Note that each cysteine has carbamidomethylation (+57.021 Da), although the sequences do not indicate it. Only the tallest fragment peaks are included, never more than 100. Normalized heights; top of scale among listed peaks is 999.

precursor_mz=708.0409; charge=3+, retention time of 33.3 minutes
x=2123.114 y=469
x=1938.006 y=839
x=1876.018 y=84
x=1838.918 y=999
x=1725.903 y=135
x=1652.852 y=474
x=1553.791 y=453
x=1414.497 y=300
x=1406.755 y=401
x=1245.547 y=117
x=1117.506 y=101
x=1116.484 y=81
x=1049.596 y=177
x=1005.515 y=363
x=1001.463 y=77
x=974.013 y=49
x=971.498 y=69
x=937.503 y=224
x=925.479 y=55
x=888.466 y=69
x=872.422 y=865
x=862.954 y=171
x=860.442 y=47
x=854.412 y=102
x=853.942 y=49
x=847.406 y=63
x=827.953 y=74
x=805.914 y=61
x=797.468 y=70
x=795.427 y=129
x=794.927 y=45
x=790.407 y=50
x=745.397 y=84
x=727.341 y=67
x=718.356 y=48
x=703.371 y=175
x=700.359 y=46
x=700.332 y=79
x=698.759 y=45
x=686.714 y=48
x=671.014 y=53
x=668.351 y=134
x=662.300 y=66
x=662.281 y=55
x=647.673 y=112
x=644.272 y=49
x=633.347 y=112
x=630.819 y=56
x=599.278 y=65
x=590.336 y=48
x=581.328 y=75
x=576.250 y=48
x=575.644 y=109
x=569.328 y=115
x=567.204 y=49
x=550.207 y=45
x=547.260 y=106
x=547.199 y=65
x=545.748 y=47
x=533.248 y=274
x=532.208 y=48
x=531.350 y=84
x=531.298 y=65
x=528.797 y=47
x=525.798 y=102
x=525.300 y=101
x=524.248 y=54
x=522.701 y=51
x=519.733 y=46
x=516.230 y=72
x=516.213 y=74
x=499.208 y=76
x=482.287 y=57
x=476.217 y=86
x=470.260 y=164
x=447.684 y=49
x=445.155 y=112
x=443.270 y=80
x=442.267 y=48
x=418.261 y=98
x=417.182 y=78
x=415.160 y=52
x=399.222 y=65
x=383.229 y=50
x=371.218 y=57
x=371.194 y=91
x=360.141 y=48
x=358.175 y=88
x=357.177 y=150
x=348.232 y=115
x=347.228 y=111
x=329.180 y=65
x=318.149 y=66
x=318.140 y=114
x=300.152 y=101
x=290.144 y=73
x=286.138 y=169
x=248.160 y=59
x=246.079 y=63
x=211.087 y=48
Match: IAVDAVM[Oxidation]AASQPHHFLAVTK (high, 99%)
Calculated mass: 2121.1041 Da; Precursor mass error: -1.5 ppm; Cleavages seen: 12 of 19; Species: Caulobacter vibrioides; Observed mass: 2121.101 Da; Order not shown by the fragments: I1-A2, A9-Q11, P12-F15, T19-K20
Marked peaks: y17 (1838.918), y18 (1938.006), y15 (1652.852), y14 (1553.791), y13 (1406.755), y9 (1049.596), internal PHHFLA (703.371), internal AVD (286.138), b5 (470.260), internal AVDA (357.177), y12²⁺ (668.351), b6 (569.328), y3 (347.228), y9²⁺+i (525.798), y9²⁺ (525.300), y4 (418.261), internal AASQ (358.175), y5 (531.350), y7-H2O (797.468), internal AVM[Oxidation] (318.149), b4 (399.222), y2 (248.160), y16-NH3²⁺ (853.942), a5 (442.267)
Another precursor seems to contribute: VAEDEPLEGWDR, 2+, precursor 708.32. Ions: y2 (290.144), b3 (300.152), y4 (533.248), y7 (872.422), y8 (1001.463)

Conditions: Taxon: Caulobacter vibrioides NA1000. Conditions of this sample: strain: NA1000; material: whole cells. Proteins were subjected to digestion with trypsin. Mass spectrometer used: timsTOF Pro.